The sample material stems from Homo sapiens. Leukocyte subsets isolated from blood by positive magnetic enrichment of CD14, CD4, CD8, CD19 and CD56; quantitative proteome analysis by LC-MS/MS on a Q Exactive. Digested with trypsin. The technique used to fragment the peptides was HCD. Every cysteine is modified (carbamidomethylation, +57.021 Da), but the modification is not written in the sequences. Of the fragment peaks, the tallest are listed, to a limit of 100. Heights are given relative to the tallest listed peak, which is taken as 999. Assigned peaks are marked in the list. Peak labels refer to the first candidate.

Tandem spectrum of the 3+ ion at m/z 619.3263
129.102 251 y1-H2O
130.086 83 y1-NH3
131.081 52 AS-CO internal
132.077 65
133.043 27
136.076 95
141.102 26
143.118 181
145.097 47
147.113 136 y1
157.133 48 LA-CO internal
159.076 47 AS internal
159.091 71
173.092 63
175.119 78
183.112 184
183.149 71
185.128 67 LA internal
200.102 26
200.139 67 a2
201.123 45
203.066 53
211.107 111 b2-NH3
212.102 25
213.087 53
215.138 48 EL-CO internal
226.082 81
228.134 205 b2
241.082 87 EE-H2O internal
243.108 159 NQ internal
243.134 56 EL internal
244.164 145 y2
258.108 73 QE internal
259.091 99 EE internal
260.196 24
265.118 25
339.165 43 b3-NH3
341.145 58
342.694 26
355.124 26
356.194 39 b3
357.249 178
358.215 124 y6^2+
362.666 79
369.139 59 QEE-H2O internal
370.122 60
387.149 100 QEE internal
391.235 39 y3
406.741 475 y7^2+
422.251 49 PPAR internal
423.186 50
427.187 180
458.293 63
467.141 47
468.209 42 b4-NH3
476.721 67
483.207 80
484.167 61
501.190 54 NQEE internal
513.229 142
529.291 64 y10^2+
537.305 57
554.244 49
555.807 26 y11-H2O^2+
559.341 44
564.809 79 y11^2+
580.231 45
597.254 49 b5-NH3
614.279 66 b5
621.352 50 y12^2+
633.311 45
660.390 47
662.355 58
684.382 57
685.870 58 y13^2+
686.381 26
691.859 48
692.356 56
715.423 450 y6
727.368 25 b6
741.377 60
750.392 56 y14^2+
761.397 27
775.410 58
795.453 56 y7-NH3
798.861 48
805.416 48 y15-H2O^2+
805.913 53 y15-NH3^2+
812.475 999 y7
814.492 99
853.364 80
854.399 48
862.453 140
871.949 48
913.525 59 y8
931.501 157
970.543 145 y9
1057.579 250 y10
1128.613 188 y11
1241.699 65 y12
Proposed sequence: INQEELASGTPPARFPK via the M+1 peak (prob. 90%)
PTMs: none; Chemical formula: C82H131N23O26; Explained intensity: 60%; Backbone bonds with an ion: 13 of 16; Protein match: FYN-binding protein 1 (FYB1, O15117); Residues: 299-315; Organism: Homo sapiens; Precursor neutral mass: 1854.957 Da (M+1 peak); Order not fixed by the main ion series: I1-N2, P12-R14